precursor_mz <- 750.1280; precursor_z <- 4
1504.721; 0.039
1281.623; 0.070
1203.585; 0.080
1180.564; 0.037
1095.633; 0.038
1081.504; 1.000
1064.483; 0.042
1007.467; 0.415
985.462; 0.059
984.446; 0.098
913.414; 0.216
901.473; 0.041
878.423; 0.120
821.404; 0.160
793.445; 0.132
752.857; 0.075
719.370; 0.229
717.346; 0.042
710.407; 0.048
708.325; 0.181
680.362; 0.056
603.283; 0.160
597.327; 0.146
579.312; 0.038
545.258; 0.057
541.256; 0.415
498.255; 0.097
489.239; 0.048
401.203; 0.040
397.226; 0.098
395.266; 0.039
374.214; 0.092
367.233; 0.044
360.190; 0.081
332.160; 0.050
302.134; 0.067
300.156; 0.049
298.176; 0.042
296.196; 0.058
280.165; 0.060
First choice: KTAEDYLGEPVTEAVITVPAYFNDAQR
Confidence in the match: 0.99
Formula: C134H205N33O45; Calculated monoisotopic mass: 2996.4767 Da; Matched intensity: 80%; Cleavages seen: 16 of 26; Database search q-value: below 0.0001; Source protein: Chaperone protein DnaK (dnaK, P0A6Z0); Protein positions: 125-151; Species: Escherichia coli; Observed mass: 2996.483 Da
Fragment ions: y9 at 1081.504, y9++ at 541.256, b9 at 1007.467, y7 at 913.414, b6 at 708.325, y5 at 603.283, b7 at 821.404, int PVTEAV at 597.327, b8 at 878.423, y8 at 984.446, int PVTEA at 498.255, y3 at 374.214, b11 at 1203.585, b14++ at 752.857, y11 at 1281.623, int TAE at 302.134, int PVT-H2O at 280.165, b5 at 545.258, int PAY at 332.160, int LGE at 300.156, y4 at 489.239, y9-NH3 at 1064.483, int PVT at 298.176, b13++ at 717.346, int VTEA at 401.203, b14 at 1504.721, y10 at 1180.564

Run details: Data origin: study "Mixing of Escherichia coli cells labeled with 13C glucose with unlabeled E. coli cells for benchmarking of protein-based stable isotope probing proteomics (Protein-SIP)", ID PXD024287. The sample under study is from Escherichia coli. Experimental condition: strain: K-12; material: cell pellet; medium: M9 minimal medium with glucose. Cleaved with trypsin. Spectra from Q Exactive Plus, fragmentation method HCD.